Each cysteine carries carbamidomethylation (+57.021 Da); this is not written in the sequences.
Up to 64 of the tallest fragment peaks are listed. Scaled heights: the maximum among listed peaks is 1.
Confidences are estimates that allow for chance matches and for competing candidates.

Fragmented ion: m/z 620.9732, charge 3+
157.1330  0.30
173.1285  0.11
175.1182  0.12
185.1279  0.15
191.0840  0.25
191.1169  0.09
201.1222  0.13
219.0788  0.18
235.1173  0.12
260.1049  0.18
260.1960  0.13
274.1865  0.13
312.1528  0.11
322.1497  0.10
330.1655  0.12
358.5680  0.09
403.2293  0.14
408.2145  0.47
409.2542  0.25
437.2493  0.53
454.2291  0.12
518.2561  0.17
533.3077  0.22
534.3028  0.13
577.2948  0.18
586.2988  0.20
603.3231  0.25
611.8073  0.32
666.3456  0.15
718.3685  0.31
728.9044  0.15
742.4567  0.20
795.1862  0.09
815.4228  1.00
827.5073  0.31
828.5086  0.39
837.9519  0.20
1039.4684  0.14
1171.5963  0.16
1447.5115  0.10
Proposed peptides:
1) SMSELAAPGTTPSLDEVR (90%)
Modifications: none | Formula: C77H129N21O30S | Calculated mass: 1859.8935 Da | Precursor mass error: +2.3 ppm | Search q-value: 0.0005 | Taxon: Mycolicibacterium smegmatis | Neutral mass: 1859.898 Da | Stretches of unproven order: S1-M2, S3-A7, P8-T11, S13-L14
Marked peaks: {"175.12": "y1", "191.08": "a2", "219.08": "b2", "274.19": "y2", "312.15": "internal-SEL-H2O", "330.17": "internal-SEL", "403.23": "y3", "408.21": "y7 2+", "454.23": "internal-PGTTP", "518.26": "y4", "577.29": "y11-H2O 2+", "586.30": "y11 2+", "718.37": "y6", "815.42": "y7", "1171.60": "y11"}

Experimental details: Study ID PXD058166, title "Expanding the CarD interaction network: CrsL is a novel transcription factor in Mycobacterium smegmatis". Sample species: Mycolicibacterium smegmatis. Conditions of this sample: material: cells; genotype: CarD-FLAG; treatment: anhydrotetracycline induction; dose: 1 ng/mL anhydrotetracycline; time: stationary phase (24 h); medium: Middlebrook 7H9 with 0.2% glycerol and 0.05% Tween 80; extract: anti-FLAG immunoprecipitation eluate. Protease: trypsin. Fragmentation was carried out by HCD, with Orbitrap Fusion Lumos as the instrument.